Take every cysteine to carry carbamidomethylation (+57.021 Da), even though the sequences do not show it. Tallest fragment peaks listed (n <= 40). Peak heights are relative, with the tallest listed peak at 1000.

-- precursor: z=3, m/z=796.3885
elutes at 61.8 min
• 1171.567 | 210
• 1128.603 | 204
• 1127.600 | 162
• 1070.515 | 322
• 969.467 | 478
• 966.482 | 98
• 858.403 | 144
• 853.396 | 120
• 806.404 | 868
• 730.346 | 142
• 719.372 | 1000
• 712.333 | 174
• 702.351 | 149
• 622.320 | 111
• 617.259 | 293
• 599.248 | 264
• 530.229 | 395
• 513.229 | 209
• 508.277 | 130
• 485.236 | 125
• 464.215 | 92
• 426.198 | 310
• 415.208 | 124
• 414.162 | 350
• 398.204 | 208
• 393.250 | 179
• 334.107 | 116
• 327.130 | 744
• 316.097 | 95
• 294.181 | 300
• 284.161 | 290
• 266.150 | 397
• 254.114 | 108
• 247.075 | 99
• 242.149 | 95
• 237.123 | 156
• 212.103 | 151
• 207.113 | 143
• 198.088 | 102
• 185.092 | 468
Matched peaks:
- internal PSV-H2O, 266.150
- internal PSV, 284.161
- y2, 294.181
- internal MDS-H2O, 316.097
- internal PND, 327.130
- internal MDS, 334.107
- y3, 393.250
- internal SPND, 414.162
- internal PNDV, 426.198
- y8(2+), 485.236
- y4, 508.277
- internal PSVMD, 530.229
- internal PSVMDS, 617.259
- y5, 622.320
- y6-NH3, 702.351
- y6, 719.372
- y7, 806.404
- y8, 969.467
- y9, 1070.515
- y10, 1171.567
Candidates, best first:
- VAPSVMDSLQSTTTYSPNDVFK 0.90
Formula: C104H163N25O37S | Precursor mass error: +3.1 ppm | Matched intensity: 68% | Bonds covered: 9 of 21 | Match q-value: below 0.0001 | Residues whose order the peaks leave open: V1-T12, F21-K22

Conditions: Taxon: Leishmania mexicana MHOM/GT/2001/U1103. Experimental condition: strain: MHOM/GT/2001/U1103 Cas9 T7; material: flagellar skeletons (axonemes) of promastigotes; genotype: parental (Cas9 T7); extract: detergent- and salt-insoluble flagellar skeleton fraction. Digestion was done with trypsin. Data were collected with HCD fragmentation on Q Exactive.